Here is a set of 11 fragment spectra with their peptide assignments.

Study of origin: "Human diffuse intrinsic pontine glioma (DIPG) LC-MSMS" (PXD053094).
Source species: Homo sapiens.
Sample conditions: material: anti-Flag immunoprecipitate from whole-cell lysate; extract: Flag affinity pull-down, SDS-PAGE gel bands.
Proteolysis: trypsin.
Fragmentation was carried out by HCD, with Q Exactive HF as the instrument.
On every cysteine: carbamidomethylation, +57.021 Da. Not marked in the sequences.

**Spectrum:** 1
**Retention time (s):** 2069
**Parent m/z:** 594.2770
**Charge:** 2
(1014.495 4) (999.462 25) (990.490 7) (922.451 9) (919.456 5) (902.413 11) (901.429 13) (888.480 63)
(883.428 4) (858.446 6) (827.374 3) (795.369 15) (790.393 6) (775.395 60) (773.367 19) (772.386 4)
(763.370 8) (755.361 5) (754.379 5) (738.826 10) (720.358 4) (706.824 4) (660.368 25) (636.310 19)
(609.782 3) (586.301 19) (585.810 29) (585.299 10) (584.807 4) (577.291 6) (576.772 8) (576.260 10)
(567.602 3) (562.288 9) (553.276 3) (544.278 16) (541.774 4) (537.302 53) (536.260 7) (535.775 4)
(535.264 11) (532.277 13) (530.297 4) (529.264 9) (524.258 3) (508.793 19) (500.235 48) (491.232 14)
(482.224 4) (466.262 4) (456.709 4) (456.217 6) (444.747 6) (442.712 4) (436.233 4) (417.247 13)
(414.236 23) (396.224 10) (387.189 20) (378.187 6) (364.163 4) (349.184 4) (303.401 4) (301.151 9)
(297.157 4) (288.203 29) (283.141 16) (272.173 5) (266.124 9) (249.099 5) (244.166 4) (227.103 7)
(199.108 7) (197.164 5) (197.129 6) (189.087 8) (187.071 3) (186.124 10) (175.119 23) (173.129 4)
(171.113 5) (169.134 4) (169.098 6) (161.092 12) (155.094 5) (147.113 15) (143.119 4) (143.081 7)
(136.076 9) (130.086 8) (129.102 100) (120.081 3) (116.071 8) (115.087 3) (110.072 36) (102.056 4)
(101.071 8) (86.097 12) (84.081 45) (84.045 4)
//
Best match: STPEHTWSSR
ID confidence: near certain
Peak assignments: 84.045 is Imm-E-H2O | 102.056 is Imm-E | 110.072 is Imm-H | 161.092 is a2 | 175.119 is y1 | 189.087 is b2 | 349.184 is y3 | 364.163 is int. PEH | 378.187 is y6-H2O^2+ | 387.189 is y6^2+ | 491.232 is y8-H2O^2+ | 500.235 is y8^2+ | 535.264 is y4 | 636.310 is y5 | 755.361 is y6-H2O | 773.367 is y6 | 902.413 is y7 | 999.462 is y8

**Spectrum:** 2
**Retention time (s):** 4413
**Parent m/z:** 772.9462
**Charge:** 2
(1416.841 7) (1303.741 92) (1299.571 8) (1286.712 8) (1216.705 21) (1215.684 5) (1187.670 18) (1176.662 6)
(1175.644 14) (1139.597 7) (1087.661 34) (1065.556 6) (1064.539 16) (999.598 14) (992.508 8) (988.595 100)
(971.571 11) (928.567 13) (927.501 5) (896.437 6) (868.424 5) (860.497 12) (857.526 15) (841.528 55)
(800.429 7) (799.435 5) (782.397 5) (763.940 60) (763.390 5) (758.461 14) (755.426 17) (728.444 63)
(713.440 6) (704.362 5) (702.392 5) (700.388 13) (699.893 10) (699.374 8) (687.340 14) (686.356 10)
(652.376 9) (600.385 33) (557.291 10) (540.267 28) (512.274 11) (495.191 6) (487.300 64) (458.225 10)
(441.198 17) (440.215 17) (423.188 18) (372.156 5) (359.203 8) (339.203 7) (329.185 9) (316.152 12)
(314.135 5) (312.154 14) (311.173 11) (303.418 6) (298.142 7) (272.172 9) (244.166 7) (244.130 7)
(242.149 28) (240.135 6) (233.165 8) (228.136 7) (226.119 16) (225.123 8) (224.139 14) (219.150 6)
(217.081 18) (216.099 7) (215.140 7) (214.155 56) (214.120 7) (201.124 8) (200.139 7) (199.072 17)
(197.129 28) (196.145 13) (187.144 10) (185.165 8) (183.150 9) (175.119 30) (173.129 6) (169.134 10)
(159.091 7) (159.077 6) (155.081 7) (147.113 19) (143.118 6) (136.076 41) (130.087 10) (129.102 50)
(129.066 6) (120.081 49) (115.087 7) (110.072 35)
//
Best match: QLSEVFIQLPSRK
ID confidence: near certain
Peak assignments: 120.081 is Imm-F | 129.102 is y1-H2O | 130.087 is y1-NH3 | 147.113 is y1 | 173.129 is int. LS-CO | 199.072 is int. SE-H2O | 201.124 is int. LS | 214.155 is a2 | 217.081 is int. SE | 224.139 is b2-H2O | 225.123 is b2-NH3 | 242.149 is b2 | 298.142 is int. SEV-H2O | 311.173 is b3-H2O | 312.154 is b3-NH3 | 316.152 is int. SEV | 329.185 is b3 | 339.203 is int. QLP | 440.215 is b4-H2O | 441.198 is b4-NH3 | 458.225 is b4 | 487.300 is y4 | 540.267 is b5-NH3 | 557.291 is b5 | 600.385 is y5 | 652.376 is y11^2+ | 686.356 is b6-H2O | 687.340 is b6-NH3 | 699.893 is b12^2+ | 700.388 is b12^2+ M+1 | 704.362 is b6 | 728.444 is y6 | 763.940 is parent-H2O^2+ | 799.435 is b7-H2O | 800.429 is b7-NH3 | 841.528 is y7 | 927.501 is b8-H2O | 971.571 is y8-NH3 | 988.595 is y8 | 1087.661 is y9 | 1216.705 is y10 | 1286.712 is y11-NH3 | 1303.741 is y11 | 1416.841 is y12

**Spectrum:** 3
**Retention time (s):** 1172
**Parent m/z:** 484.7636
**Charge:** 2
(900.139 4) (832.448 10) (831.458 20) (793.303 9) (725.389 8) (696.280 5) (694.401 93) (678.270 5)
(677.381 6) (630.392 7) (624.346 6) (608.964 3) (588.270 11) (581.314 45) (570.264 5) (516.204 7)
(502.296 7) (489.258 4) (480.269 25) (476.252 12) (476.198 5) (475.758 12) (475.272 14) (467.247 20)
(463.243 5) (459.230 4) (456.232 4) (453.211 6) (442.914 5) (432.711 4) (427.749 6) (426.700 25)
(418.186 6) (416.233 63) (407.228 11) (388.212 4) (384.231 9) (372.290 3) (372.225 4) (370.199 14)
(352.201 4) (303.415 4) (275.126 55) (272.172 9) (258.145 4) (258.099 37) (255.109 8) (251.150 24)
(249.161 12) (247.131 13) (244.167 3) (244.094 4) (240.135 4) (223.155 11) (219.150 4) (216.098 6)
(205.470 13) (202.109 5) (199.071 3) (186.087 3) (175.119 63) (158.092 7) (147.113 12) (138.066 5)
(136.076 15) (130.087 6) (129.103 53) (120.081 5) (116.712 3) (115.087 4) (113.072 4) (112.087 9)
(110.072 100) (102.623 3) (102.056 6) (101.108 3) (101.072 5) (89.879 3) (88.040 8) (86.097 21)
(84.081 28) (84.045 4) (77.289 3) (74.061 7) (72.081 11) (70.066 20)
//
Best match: HHLTPHAR
ID confidence: near certain
Peak assignments: 70.066 is Imm-P | 74.061 is Imm-T | 86.097 is Imm-L/I | 110.072 is Imm-H | 112.087 is Imm-R-NH3 | 158.092 is y1-NH3 | 175.119 is y1 | 223.155 is int. HL-CO | 247.131 is a2 | 251.150 is int. HL | 275.126 is b2 | 352.201 is int. HLT | 370.199 is b3-H2O | 388.212 is b3 | 407.228 is y7-H2O^2+ | 416.233 is y7^2+ | 463.243 is y4-NH3 | 475.758 is parent-H2O^2+ | 476.252 is parent-NH3^2+ | 480.269 is y4 | 489.258 is b4 | 581.314 is y5 | 677.381 is y6-NH3 | 694.401 is y6 | 831.458 is y7

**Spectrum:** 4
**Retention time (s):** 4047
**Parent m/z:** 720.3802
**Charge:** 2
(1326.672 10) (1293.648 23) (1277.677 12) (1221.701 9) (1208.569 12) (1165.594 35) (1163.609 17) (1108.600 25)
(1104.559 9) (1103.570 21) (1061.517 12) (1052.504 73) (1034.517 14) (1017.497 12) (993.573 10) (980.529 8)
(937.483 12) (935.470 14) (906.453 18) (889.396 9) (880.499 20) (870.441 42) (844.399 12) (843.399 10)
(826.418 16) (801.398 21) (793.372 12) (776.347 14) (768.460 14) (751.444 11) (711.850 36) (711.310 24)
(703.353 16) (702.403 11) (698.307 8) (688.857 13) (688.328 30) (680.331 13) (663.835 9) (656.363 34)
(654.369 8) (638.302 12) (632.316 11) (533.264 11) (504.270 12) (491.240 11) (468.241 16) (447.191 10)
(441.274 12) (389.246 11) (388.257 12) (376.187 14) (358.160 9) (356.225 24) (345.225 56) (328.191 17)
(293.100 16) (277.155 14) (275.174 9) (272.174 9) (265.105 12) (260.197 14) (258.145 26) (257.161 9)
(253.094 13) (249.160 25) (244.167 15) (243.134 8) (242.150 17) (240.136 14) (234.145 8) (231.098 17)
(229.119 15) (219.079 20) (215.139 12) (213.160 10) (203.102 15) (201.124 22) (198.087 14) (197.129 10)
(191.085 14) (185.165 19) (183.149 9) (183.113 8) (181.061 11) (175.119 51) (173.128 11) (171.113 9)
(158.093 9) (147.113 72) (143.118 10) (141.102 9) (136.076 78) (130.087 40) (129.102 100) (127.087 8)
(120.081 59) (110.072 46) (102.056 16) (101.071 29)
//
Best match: IYIDRFEDLQK
ID confidence: near certain
Peak assignments: 101.071 is Imm-Q | 102.056 is Imm-E | 120.081 is Imm-F | 129.102 is y1-H2O | 130.087 is y1-NH3 | 136.076 is Imm-Y | 147.113 is y1 | 249.160 is a2 | 257.161 is y2-H2O | 258.145 is y2-NH3 | 275.174 is y2 | 277.155 is b2 | 358.160 is int. EDL | 388.257 is y3 | 632.316 is y5 | 663.835 is y10^2+ | 937.483 is b7 | 1052.504 is b8 | 1163.609 is y9 | 1165.594 is b9 | 1293.648 is b10 | 1326.672 is y10

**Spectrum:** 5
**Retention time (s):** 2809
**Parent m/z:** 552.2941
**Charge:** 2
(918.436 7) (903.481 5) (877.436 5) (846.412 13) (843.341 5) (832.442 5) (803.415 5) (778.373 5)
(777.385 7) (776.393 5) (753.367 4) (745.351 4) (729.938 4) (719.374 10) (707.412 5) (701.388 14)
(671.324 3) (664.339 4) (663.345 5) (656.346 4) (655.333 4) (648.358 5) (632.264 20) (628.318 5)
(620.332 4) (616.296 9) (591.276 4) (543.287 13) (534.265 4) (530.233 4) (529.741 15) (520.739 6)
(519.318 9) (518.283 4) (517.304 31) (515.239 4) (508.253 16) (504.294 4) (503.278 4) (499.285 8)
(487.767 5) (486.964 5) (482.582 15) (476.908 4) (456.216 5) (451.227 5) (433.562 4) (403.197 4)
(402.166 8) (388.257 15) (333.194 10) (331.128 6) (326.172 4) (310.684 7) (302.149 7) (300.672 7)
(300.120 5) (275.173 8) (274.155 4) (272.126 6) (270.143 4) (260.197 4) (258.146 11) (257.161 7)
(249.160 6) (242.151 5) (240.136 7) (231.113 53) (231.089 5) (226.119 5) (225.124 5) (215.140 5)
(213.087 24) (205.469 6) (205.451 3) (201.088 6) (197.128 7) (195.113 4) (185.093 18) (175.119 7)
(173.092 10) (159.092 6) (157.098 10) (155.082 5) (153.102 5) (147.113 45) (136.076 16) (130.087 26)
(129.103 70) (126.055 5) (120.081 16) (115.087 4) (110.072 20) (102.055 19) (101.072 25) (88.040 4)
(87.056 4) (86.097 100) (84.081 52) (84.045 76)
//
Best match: EAALKEEWK
ID confidence: near certain
Peak assignments: 84.045 is Imm-E-H2O | 84.081 is Imm-K-NH3 | 86.097 is Imm-L/I | 102.055 is a1 | 129.103 is y1-H2O | 130.087 is y1-NH3 | 147.113 is y1 | 159.092 is Imm-W | 173.092 is a2 | 201.088 is b2 | 272.126 is b3 | 333.194 is y2 | 487.767 is y8^2+ | 543.287 is parent-H2O^2+ | 591.276 is y4 | 719.374 is y5 | 753.367 is b7-H2O | 832.442 is y6 | 903.481 is y7

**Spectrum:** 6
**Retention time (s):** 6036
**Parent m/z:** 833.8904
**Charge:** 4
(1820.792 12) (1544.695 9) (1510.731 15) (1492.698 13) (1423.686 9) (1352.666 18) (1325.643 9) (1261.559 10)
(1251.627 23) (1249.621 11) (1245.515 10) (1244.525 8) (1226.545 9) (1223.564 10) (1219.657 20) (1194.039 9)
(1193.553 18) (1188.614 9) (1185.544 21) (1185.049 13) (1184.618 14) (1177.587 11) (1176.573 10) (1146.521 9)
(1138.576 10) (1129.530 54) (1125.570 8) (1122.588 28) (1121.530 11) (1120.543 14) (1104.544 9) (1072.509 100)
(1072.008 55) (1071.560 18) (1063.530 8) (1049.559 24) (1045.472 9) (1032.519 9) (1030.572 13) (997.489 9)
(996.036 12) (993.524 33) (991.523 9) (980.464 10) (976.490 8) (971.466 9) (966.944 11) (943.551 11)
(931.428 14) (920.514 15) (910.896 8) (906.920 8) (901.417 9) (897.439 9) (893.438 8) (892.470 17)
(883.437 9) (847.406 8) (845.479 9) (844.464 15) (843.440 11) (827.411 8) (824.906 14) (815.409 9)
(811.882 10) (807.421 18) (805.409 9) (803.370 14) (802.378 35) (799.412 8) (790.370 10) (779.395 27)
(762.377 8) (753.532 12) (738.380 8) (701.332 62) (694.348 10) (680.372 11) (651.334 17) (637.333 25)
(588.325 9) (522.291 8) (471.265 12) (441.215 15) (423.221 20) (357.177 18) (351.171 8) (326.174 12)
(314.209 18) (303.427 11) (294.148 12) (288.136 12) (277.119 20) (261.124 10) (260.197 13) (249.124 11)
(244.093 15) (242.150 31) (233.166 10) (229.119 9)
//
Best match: ASFEEASNQLINHIEQFLDTNETPYFM[Oxidation]K
ID confidence: very likely
Peak assignments: 277.119 is y2-NH3 | 288.136 is b3-H2O | 294.148 is y2 | 351.171 is y5^2+ | 441.215 is y3 | 637.333 is y5-CH4SO | 701.332 is y5 | 738.380 is y6-CH4SO | 802.378 is y6 | 897.439 is b16-H2O^2+ | 931.428 is y7 | 971.466 is b17-NH3^2+ | 1045.472 is y8 | 1072.008 is y17^2+ | 1072.509 is y17^2+ M+1 | 1146.521 is y9 | 1176.573 is y19-NH3^2+ | 1244.525 is y10-NH3 | 1261.559 is y10 | 1423.686 is b13-H2O

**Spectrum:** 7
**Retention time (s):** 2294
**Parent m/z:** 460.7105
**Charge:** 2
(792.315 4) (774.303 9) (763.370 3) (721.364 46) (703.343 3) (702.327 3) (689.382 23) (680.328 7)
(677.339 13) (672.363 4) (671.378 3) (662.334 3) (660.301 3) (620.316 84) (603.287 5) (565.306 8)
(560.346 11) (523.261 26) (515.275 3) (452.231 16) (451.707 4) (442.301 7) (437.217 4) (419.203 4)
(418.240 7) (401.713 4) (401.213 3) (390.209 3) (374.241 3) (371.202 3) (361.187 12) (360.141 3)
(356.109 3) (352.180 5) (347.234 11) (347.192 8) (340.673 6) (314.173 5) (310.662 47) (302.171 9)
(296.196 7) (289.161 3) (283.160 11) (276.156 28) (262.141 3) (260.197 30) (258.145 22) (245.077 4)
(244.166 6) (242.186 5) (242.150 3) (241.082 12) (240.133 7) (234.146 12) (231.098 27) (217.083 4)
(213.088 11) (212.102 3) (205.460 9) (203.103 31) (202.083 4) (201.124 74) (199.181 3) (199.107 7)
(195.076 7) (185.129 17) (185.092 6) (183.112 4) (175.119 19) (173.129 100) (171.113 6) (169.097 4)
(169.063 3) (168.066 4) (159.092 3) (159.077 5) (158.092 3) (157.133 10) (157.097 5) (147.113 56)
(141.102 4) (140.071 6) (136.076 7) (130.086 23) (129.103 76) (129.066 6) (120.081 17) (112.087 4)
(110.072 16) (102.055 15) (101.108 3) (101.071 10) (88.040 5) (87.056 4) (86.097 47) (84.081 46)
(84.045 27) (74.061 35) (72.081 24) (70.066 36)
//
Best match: [Gln->pyro-Glu]-QEDFRDK
ID confidence: very likely
Peak assignments: 84.045 is a1 | 84.081 is Imm-K-NH3 | 88.040 is Imm-D | 101.071 is Imm-Q | 101.108 is Imm-K | 102.055 is Imm-E | 112.087 is Imm-R-NH3 | 120.081 is Imm-F | 129.103 is y1-H2O | 130.086 is y1-NH3 | 147.113 is y1 | 213.088 is a2 | 241.082 is b2 | 262.141 is y2 | 283.160 is y4^2+ | 340.673 is y5^2+ | 356.109 is b3 | 401.213 is y3-NH3 | 418.240 is y3 | 451.707 is parent-H2O^2+ | 565.306 is y4 | 662.334 is y5-H2O | 680.328 is y5 | 774.303 is b6

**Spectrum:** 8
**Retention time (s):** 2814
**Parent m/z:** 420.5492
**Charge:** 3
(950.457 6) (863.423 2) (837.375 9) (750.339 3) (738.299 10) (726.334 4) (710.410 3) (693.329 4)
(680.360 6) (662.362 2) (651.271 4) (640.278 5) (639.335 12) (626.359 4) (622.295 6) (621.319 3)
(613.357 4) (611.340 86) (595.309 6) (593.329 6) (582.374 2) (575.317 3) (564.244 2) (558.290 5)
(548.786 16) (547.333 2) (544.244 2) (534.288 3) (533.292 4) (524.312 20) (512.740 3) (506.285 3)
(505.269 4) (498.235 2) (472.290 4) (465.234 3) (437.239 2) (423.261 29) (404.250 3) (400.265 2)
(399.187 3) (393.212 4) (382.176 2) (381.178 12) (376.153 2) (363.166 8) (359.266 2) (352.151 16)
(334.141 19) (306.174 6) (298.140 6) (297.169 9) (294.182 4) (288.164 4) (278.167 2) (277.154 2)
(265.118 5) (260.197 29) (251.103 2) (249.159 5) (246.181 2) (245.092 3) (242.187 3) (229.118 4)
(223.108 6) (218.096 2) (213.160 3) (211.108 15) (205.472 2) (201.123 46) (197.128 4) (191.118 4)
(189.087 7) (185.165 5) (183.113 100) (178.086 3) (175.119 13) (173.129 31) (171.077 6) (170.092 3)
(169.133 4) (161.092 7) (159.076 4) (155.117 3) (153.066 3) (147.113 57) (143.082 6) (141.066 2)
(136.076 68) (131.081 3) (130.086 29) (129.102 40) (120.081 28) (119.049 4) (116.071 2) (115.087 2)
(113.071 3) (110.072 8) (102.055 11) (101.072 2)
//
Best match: YSSYREDVLK
ID confidence: near certain
Peak assignments: 102.055 is Imm-E | 129.102 is y1-H2O | 130.086 is y1-NH3 | 136.076 is Imm-Y | 147.113 is y1 | 223.108 is a2 | 242.187 is y2-H2O | 251.103 is b2 | 260.197 is y2 | 359.266 is y3 | 505.269 is y8^2+ | 548.786 is y9^2+ | 564.244 is int. YRED | 640.278 is b5-NH3

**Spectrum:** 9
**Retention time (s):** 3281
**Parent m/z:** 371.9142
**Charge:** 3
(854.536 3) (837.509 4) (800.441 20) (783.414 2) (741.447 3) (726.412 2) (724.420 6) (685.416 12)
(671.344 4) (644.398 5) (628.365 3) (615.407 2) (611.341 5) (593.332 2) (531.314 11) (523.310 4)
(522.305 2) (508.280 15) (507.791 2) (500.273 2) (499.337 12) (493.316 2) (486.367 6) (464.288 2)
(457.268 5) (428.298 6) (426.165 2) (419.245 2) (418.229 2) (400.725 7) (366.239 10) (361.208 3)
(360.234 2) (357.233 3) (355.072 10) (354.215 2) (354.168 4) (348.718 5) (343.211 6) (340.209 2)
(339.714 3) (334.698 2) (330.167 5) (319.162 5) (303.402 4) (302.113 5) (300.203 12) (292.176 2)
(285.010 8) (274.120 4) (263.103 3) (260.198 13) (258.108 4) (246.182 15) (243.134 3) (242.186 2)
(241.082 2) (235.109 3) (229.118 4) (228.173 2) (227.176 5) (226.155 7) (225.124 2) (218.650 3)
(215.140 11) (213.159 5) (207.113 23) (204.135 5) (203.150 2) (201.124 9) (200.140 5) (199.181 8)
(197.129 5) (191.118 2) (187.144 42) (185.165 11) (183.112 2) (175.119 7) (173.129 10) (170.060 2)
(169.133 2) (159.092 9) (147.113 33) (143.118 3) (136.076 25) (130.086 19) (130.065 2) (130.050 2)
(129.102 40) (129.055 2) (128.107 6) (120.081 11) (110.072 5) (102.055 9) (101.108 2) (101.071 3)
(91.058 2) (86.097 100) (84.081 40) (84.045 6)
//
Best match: KKLEELLIK
ID confidence: near certain
Peak assignments: 84.045 is Imm-E-H2O | 84.081 is Imm-K-NH3 | 86.097 is Imm-L/I | 101.108 is a1 | 102.055 is Imm-E | 129.102 is b2^2+ | 130.086 is y1-NH3 | 147.113 is y1 | 187.144 is y3^2+ | 242.186 is y2-H2O | 260.198 is y2 | 366.239 is parent-NH3^3+ | 486.367 is y4 | 493.316 is y8^2+ | 500.273 is int. KLEE | 611.341 is b5-NH3 | 615.407 is y5 | 628.365 is b5 | 724.420 is b6-NH3 | 741.447 is b6 | 837.509 is b7-NH3 | 854.536 is b7

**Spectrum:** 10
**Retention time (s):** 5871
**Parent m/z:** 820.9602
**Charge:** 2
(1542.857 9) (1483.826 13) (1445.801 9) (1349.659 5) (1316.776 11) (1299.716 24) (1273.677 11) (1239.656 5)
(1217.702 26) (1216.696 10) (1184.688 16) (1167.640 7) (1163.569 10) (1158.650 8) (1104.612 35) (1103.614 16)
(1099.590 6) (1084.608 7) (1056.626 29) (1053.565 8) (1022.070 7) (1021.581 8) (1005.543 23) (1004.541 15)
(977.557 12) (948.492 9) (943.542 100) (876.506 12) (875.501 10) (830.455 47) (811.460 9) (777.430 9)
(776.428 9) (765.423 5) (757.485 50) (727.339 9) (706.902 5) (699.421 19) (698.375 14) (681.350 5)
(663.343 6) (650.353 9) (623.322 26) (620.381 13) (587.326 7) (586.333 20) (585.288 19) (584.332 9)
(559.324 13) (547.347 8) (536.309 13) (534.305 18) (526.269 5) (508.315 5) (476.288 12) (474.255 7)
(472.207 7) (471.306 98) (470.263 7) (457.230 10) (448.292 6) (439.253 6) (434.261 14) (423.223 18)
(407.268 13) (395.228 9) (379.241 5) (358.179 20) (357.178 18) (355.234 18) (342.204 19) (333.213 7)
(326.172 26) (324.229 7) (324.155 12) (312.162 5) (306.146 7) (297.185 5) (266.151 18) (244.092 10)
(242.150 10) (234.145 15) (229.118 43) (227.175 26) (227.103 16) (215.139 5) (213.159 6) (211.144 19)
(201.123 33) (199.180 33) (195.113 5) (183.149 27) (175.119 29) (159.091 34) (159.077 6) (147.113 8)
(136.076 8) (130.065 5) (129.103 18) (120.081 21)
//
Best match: DLLDQILMLDPAKR
ID confidence: near certain
Peak assignments: 175.119 is y1 | 201.123 is a2 | 229.118 is b2 | 326.172 is int. LDP | 342.204 is b3 | 355.234 is int. QIL | 357.178 is int. LDQ | 457.230 is b4 | 470.263 is int. LLDQ | 471.306 is y4 | 584.332 is y10-NH3^2+ | 585.288 is b5 | 586.333 is y5 | 681.350 is b6-NH3 | 698.375 is b6 | 699.421 is y6 | 706.902 is y12^2+ | 811.460 is b7 | 830.455 is y7 | 943.542 is y8 | 1056.626 is y9 | 1184.688 is y10 | 1299.716 is y11

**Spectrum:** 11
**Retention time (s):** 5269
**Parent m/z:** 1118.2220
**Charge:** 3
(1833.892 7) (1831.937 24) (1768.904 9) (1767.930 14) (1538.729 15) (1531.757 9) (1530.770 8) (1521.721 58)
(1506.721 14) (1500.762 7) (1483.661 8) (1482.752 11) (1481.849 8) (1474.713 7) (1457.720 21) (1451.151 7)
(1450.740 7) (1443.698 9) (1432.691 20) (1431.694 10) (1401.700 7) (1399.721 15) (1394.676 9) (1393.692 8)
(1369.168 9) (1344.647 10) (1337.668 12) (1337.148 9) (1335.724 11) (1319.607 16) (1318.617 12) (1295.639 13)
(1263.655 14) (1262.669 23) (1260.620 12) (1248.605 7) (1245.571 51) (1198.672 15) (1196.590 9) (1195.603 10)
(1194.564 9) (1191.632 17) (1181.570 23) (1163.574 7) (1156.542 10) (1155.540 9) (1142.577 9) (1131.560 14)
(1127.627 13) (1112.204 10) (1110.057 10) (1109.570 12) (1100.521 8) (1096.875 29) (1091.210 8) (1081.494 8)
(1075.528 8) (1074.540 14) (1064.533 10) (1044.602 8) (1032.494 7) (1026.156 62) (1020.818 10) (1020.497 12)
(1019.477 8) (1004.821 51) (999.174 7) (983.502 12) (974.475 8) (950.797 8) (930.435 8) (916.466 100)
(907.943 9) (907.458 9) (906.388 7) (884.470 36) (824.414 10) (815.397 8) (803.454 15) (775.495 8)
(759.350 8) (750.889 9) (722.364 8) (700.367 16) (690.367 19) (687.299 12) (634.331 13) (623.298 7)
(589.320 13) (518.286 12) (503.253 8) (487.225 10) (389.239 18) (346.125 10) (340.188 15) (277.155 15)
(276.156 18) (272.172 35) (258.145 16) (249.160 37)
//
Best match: YLPELM[Oxidation]AEKDSLDPSFTHAM[Oxidation]QLLTAEIEK
ID confidence: near certain
Peak assignments: 249.160 is a2 | 258.145 is y2-H2O | 276.156 is y2 | 277.155 is b2 | 340.188 is int. LPE | 389.239 is y3 | 487.225 is int. PELM[Oxidation] | 503.253 is b4 | 518.286 is y4 | 589.320 is y5 | 687.299 is int. PELM[Oxidation]AE | 690.367 is y6 | 700.367 is y12^2+ | 750.889 is y13^2+ | 803.454 is y7 | 824.414 is y14^2+ | 884.470 is y16-CH4SO^2+ | 907.458 is y16-H2O^2+ | 907.943 is y16-NH3^2+ | 916.466 is y16^2+ | 1044.602 is y9 | 1081.494 is b19^2+ | 1112.204 is parent-H2O^3+ | 1127.627 is y10-CH4SO | 1131.560 is y20^2+ | 1142.577 is b10-CH4SO | 1191.632 is y10 | 1195.603 is y21^2+ | 1198.672 is y11-CH4SO | 1262.669 is y11 | 1295.639 is y23^2+ | 1335.724 is y12-CH4SO | 1369.168 is y24^2+ | 1399.721 is y12 | 1457.720 is b13-CH4SO | 1482.752 is y13-H2O | 1500.762 is y13 | 1521.721 is b13 | 1538.729 is y27^2+ | 1767.930 is y16-CH4SO | 1831.937 is y16